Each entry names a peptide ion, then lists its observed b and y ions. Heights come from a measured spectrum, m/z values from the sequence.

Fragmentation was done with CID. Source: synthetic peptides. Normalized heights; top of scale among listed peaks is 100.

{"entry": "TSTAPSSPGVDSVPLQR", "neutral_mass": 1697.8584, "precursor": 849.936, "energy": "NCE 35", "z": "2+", "m_z": [290.135, 303.178, 361.172, 416.262, 457.259, 458.225, 513.314, 534.296, 545.257, 612.383, 621.328, 632.289, 669.854, 699.415, 705.373, 729.341, 755.897, 786.363, 799.413, 814.442, 885.431, 913.510, 970.532, 1000.458, 1067.584, 1087.490, 1154.616, 1186.559, 1241.648, 1283.611, 1338.701, 1396.695, 1409.738, 1510.786, 1524.754], "intensity": [1, 1, 3, 1, 1, 1, 83, 5, 2, 4, 1, 7, 100, 12, 22, 1, 10, 1, 1, 19, 5, 2, 3, 5, 81, 2, 12, 27, 4, 1, 51, 1, 1, 1, 3], "assignment": ["b3", "y2", "b4", "y3", "y8^2+", "b5", "y4", "y10^2+", "b6", "y5", "y12^2+", "b7", "y13^2+", "y6", "y14^2+", "b8", "y15^2+", "b9", "y16^2+", "y7", "b10", "y8", "y9", "b11", "y10", "b12", "y11", "b13", "y12", "b14", "y13", "b15", "y14", "y15", "b16"]}

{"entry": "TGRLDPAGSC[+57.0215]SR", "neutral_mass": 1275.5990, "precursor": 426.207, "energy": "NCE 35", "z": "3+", "m_z": [158.092, 159.076, 175.119, 211.594, 255.110, 262.151, 272.148, 283.621, 315.178, 319.140, 320.674, 356.193, 367.666, 384.704, 422.182, 428.220, 428.262, 481.722, 508.235, 509.214, 543.289, 551.751, 559.772, 566.235, 588.283, 637.272, 640.341, 711.378, 734.325, 768.400, 849.352, 855.432], "intensity": [1, 1, 1, 1, 5, 5, 12, 13, 1, 1, 13, 100, 24, 14, 4, 1, 1, 1, 3, 11, 18, 1, 1, 71, 1, 3, 3, 12, 3, 2, 1, 1], "assignment": ["b3^2+", "b2", "y1", "y3^2+", "y4^2+", "y2", "b5^2+", "y5^2+", "b3", "y6^2+", "b6^2+", "b7^2+", "y7^2+", "b8^2+", "y3", "b9^2+", "b4", "y9^2+", "b10^2+", "y4", "b5", "b11^2+", "y10^2+", "y5", "y11^2+", "y6", "b6", "b7", "y7", "b8", "y8", "b9"]}

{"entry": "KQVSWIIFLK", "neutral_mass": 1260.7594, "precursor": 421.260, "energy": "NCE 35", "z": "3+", "m_z": [129.084, 147.113, 204.136, 222.134, 257.161, 260.197, 260.678, 315.174, 317.220, 356.229, 371.716, 407.265, 410.260, 428.258, 443.261, 453.776, 501.792, 503.310, 520.349, 558.334, 567.340, 629.341, 633.433, 742.425, 819.513, 855.509, 906.545, 1002.577], "intensity": [1, 1, 1, 2, 1, 23, 23, 20, 27, 7, 52, 32, 8, 2, 6, 2, 4, 1, 100, 3, 1, 40, 18, 18, 2, 1, 1, 1], "assignment": ["b2^2+", "y1", "y3^2+", "b4^2+", "b2", "y2", "y4^2+", "b5^2+", "y5^2+", "b3", "b6^2+", "y3", "y6^2+", "b7^2+", "b4", "y7^2+", "b8^2+", "y8^2+", "y4", "b9^2+", "y9^2+", "b5", "y5", "b6", "y6", "b7", "y7", "b8"]}

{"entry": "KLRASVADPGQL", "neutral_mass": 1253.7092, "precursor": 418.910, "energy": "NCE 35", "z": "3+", "m_z": [132.102, 235.166, 242.186, 260.160, 278.682, 317.182, 328.216, 363.735, 398.287, 414.235, 421.248, 469.775, 498.285, 507.272, 529.262, 556.357, 562.315, 600.299, 655.425, 699.367, 726.462, 786.399, 841.489, 995.563], "intensity": [7, 1, 1, 1, 1, 1, 1, 1, 20, 1, 1, 2, 13, 5, 1, 1, 100, 1, 1, 1, 1, 1, 1, 1], "assignment": ["y1", "b4^2+", "b2", "y2", "b5^2+", "y3", "b6^2+", "b7^2+", "b3", "y4", "b8^2+", "b9^2+", "b10^2+", "y10^2+", "y5", "b5", "b11^2+", "y6", "b6", "y7", "b7", "y8", "b8", "b10"]}

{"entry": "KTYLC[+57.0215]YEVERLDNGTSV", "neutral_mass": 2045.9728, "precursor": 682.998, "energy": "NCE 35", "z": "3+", "m_z": [197.110, 205.118, 230.150, 306.166, 363.187, 393.213, 415.199, 431.225, 477.230, 479.721, 495.746, 506.297, 529.255, 545.280, 592.257, 593.776, 609.802, 666.328, 691.333, 705.341, 728.369, 771.349, 785.882, 827.891, 829.391, 842.904, 861.442, 871.414, 909.422, 921.938, 958.434, 959.946, 965.454, 990.485, 1057.502, 1089.553, 1186.545, 1218.596, 1570.757], "intensity": [1, 3, 1, 1, 1, 1, 1, 1, 2, 1, 1, 1, 2, 1, 2, 2, 3, 3, 1, 1, 10, 1, 8, 1, 1, 20, 1, 10, 1, 100, 2, 1, 53, 1, 1, 1, 1, 1, 1], "assignment": ["b3^2+", "y2", "b2", "y3", "y4", "b3", "b6^2+", "y8^2+", "y5", "b7^2+", "y9^2+", "b4", "b8^2+", "y10^2+", "y6", "b9^2+", "y11^2+", "b5", "y12^2+", "y7", "b11^2+", "y13^2+", "b12^2+", "y14^2+", "b6", "b13^2+", "y8", "b14^2+", "y15^2+", "b15^2+", "b7", "y16^2+", "b16^2+", "y9", "b8", "y10", "b9", "y11", "b12"]}

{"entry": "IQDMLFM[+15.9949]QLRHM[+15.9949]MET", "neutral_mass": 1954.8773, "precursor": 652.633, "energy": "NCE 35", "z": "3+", "m_z": [242.150, 249.108, 332.625, 357.177, 380.149, 467.218, 488.217, 527.184, 531.247, 601.301, 604.765, 664.243, 678.299, 715.358, 734.841, 748.370, 800.361, 820.344, 854.396, 857.875, 895.405, 918.917, 921.904, 933.428, 1023.464, 1061.487, 1136.548, 1208.522, 1355.590, 1707.784], "intensity": [4, 1, 1, 2, 1, 1, 1, 1, 1, 2, 3, 1, 6, 1, 7, 1, 9, 1, 1, 100, 1, 2, 19, 1, 1, 1, 1, 1, 1, 1], "assignment": ["b2", "y2", "y5^2+", "b3", "y3", "y7^2+", "b4", "y4", "y8^2+", "b5", "y9^2+", "y5", "y10^2+", "b11^2+", "y11^2+", "b6", "y12^2+", "y6", "b13^2+", "y13^2+", "b7", "b14^2+", "y14^2+", "y7", "b8", "y8", "b9", "y9", "y10", "b13"]}

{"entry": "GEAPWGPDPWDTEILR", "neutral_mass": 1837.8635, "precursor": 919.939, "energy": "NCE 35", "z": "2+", "m_z": [258.108, 288.203, 355.161, 401.287, 515.272, 530.330, 541.241, 598.262, 621.312, 631.377, 649.822, 695.315, 742.862, 746.404, 791.388, 810.342, 826.907, 891.428, 907.394, 932.484, 1029.536, 1093.474, 1144.563, 1208.501, 1241.616, 1298.638, 1309.548, 1438.591, 1484.717, 1551.675, 1581.770, 1652.807, 1664.759], "intensity": [1, 1, 1, 1, 1, 1, 4, 7, 1, 5, 1, 1, 2, 4, 100, 5, 33, 1, 1, 1, 27, 2, 1, 3, 24, 26, 1, 1, 3, 2, 2, 1, 3], "assignment": ["b3", "y2", "b4", "y3", "y8^2+", "y4", "b5", "b6", "y10^2+", "y5", "y11^2+", "b7", "y12^2+", "y6", "y13^2+", "b8", "y14^2+", "y15^2+", "b9", "y7", "y8", "b10", "y9", "b11", "y10", "y11", "b12", "b13", "y12", "b14", "y13", "y14", "b15"]}

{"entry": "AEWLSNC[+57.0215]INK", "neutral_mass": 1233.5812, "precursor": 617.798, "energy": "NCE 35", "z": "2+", "m_z": [201.087, 261.156, 324.660, 374.240, 387.166, 424.718, 500.250, 517.758, 534.270, 582.279, 587.282, 648.313, 701.325, 735.345, 848.429, 861.356, 974.440, 1034.509, 1088.483], "intensity": [5, 11, 1, 4, 31, 1, 33, 100, 8, 3, 13, 20, 4, 79, 31, 4, 11, 19, 11], "assignment": ["b2", "y2", "y5^2+", "y3", "b3", "y7^2+", "b4", "y8^2+", "y4", "y9^2+", "b5", "y5", "b6", "y6", "y7", "b7", "b8", "y8", "b9"]}

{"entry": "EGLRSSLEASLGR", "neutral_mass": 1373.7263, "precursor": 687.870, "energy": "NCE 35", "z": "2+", "m_z": [232.140, 300.155, 345.224, 372.206, 373.214, 416.730, 432.257, 456.257, 460.246, 472.246, 503.294, 515.762, 538.296, 543.289, 572.304, 594.838, 623.349, 630.321, 632.336, 743.405, 745.420, 832.452, 872.447, 919.484, 943.484, 1030.516, 1075.585, 1143.600, 1188.670, 1200.622, 1245.691], "intensity": [2, 2, 2, 1, 2, 1, 5, 8, 2, 1, 33, 3, 5, 4, 2, 4, 100, 6, 12, 7, 7, 12, 28, 27, 8, 6, 1, 6, 1, 8, 1], "assignment": ["y2", "b3", "y3", "b7^2+", "y7^2+", "y8^2+", "y4", "b4", "y9^2+", "b9^2+", "y5", "b10^2+", "y10^2+", "b5", "b11^2+", "y11^2+", "y12^2+", "b6", "y6", "b7", "y7", "y8", "b8", "y9", "b9", "b10", "y10", "b11", "y11", "b12", "y12"]}

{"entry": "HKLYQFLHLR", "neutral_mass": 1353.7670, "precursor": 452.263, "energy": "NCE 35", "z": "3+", "m_z": [175.119, 190.126, 213.135, 266.161, 269.677, 288.203, 343.211, 407.240, 409.221, 425.262, 465.763, 488.772, 534.293, 538.346, 542.309, 545.314, 590.835, 609.361, 670.367, 685.414, 813.473, 817.436, 930.520, 976.536], "intensity": [10, 1, 12, 11, 5, 17, 16, 100, 15, 83, 7, 20, 15, 56, 5, 46, 19, 67, 18, 55, 17, 7, 2, 2], "assignment": ["y1", "b3^2+", "y3^2+", "b2", "y4^2+", "y2", "y5^2+", "y6^2+", "b6^2+", "y3", "b7^2+", "y7^2+", "b8^2+", "y4", "b4", "y8^2+", "b9^2+", "y9^2+", "b5", "y5", "y6", "b6", "b7", "y7"]}

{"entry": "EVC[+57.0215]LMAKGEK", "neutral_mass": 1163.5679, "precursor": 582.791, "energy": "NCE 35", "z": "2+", "m_z": [229.118, 266.658, 276.155, 333.177, 389.149, 416.706, 445.217, 461.272, 468.736, 502.233, 509.738, 518.270, 532.309, 633.273, 663.349, 704.311, 776.433, 832.406, 889.427, 936.464, 1018.470, 1035.533], "intensity": [5, 1, 1, 23, 13, 1, 19, 14, 100, 7, 2, 50, 42, 4, 61, 6, 44, 2, 2, 55, 18, 1], "assignment": ["b2", "y5^2+", "y2", "y3", "b3", "b7^2+", "b8^2+", "y4", "y8^2+", "b4", "b9^2+", "y9^2+", "y5", "b5", "y6", "b6", "y7", "b7", "b8", "y8", "b9", "y9"]}

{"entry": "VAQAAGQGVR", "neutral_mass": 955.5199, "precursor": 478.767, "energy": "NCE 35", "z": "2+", "m_z": [171.113, 175.119, 258.648, 274.187, 294.167, 299.171, 331.209, 370.208, 393.714, 429.233, 441.246, 459.267, 498.267, 516.289, 587.326, 626.326, 658.363, 683.347, 782.416, 786.422, 857.459], "intensity": [6, 11, 1, 7, 1, 30, 24, 27, 64, 20, 61, 21, 7, 100, 51, 14, 51, 5, 12, 11, 2], "assignment": ["b2", "y1", "y5^2+", "y2", "y6^2+", "b3", "y3", "b4", "y8^2+", "y9^2+", "b5", "y4", "b6", "y5", "y6", "b7", "y7", "b8", "b9", "y8", "y9"]}

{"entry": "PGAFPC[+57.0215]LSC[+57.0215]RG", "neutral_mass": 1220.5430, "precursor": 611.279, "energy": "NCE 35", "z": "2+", "m_z": [226.119, 232.140, 373.187, 392.171, 425.189, 470.240, 479.203, 498.723, 534.242, 562.752, 573.763, 592.287, 630.270, 743.354, 752.318, 830.387, 849.371, 990.417, 996.439, 1067.476, 1124.498], "intensity": [20, 1, 19, 2, 10, 3, 8, 8, 2, 2, 5, 8, 1, 3, 5, 2, 100, 1, 8, 4, 3], "assignment": ["b3", "y2", "b4", "y3", "y7^2+", "b5", "y4", "y8^2+", "y9^2+", "y10^2+", "b10^2+", "y5", "b6", "b7", "y6", "b8", "y7", "b9", "y8", "y9", "y10"]}